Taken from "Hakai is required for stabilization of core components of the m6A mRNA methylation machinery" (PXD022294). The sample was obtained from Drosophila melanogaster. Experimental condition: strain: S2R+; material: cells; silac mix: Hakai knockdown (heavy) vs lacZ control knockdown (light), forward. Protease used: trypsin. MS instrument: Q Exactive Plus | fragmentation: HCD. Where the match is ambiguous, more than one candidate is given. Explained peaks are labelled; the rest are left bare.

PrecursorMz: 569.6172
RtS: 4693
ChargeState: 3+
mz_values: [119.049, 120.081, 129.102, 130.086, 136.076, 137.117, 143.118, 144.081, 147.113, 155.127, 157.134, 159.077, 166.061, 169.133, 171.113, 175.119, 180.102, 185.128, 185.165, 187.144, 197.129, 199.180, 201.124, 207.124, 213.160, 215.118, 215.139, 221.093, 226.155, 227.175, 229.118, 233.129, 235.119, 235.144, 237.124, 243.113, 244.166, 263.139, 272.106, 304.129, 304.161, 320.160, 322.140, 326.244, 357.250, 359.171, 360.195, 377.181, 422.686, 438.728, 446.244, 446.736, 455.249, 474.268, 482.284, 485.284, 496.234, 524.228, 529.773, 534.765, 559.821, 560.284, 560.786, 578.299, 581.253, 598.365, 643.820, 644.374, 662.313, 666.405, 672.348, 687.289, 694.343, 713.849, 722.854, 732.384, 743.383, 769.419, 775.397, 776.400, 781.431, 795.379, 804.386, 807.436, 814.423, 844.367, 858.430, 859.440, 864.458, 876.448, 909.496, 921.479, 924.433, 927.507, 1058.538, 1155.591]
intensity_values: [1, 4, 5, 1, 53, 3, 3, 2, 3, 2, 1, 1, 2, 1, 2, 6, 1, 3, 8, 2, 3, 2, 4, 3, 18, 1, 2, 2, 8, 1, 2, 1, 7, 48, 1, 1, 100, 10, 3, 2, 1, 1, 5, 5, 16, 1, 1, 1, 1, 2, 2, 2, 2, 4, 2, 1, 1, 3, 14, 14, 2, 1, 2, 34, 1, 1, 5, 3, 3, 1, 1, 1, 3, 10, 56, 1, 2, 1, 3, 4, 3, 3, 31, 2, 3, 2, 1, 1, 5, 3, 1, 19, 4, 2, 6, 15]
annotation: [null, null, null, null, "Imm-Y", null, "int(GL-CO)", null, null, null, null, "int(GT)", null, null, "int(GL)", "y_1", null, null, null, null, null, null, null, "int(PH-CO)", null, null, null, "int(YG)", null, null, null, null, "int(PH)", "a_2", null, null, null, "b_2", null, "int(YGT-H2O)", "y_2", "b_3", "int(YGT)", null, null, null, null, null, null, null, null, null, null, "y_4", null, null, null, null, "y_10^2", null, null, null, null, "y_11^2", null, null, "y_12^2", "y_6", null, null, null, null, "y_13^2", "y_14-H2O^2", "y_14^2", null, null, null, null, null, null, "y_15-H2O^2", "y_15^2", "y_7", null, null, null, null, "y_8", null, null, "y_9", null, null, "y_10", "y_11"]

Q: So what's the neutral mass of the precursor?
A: Computed: 1705.830 Da. Method: (m/z − 1.00728) × 3.

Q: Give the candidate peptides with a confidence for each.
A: VYGTMPHGGYGLGLER
Chance of being right: 99%

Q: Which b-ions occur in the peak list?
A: b2 and b3.

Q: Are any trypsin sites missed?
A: Count: 0.